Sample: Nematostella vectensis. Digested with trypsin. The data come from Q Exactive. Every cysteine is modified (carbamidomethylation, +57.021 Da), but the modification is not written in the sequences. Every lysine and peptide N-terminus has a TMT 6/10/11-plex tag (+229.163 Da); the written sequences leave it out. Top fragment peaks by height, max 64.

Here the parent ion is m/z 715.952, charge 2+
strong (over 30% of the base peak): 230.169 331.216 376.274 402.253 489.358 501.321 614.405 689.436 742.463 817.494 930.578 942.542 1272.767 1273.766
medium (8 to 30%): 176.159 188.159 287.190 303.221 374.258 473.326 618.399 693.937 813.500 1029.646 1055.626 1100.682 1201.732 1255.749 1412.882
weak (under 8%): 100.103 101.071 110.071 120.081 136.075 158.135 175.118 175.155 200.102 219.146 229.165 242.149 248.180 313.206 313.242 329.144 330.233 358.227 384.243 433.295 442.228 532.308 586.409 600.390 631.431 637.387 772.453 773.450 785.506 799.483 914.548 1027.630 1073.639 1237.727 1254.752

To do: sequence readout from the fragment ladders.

From precursor m/z 715.952 and charge 2+, the neutral mass comes to 1429.889 Da.

Reading from the C-terminal end, the y series starts at water plus a proton (19.018):
y1 376.274: +357.256 = K(+229.16)
y2 489.358: +113.084 = L/I
y3 618.399: +129.041 = E
y4 689.436: +71.037 = A
y5 817.494: +128.058 = Q
y6 930.578: +113.084 = L/I
y7 1029.646: +99.068 = V
y8 1100.682: +71.036 = A
Remainder from the last y ion to MH+: 330.21 = T with the terminal +229.16

b ions: N-terminus first, starting mass one proton (1.007):
b1 331.216: +330.209 = T with the terminal +229.16
b2 402.253: +71.037 = A
b3 501.321: +99.068 = V
b4 614.405: +113.084 = L/I
b5 742.463: +128.058 = Q
b6 813.500: +71.037 = A
b7 942.542: +129.042 = E
b8 1055.626: +113.084 = L/I
MH+ minus water minus the last b ion: 357.26 = K(+229.16)

Result: TAVLQAELK, 1429.891 Da (calculated). The ladders do not distinguish L from I.

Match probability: 0.99
Annotation:
  376.274 y1
  489.358 y2
  618.399 y3
  689.436 y4
  817.494 y5
  930.578 y6
  1029.646 y7
  1100.682 y8
  331.216 b1
  402.253 b2
  501.321 b3
  614.405 b4
  742.463 b5
  813.500 b6
  942.542 b7
  1055.626 b8
  600.390 y3-H2O
  799.483 y5-H2O
  384.243 b2-H2O
  303.221 a1
  374.258 a2
  473.326 a3
  586.409 a4
  785.506 a6
  914.548 a7
  1027.630 a8
  200.102 int QA
  242.149 int LQ
  329.144 int QAE
  442.228 int LQAE
  101.071 imm Q
  230.169 tag ion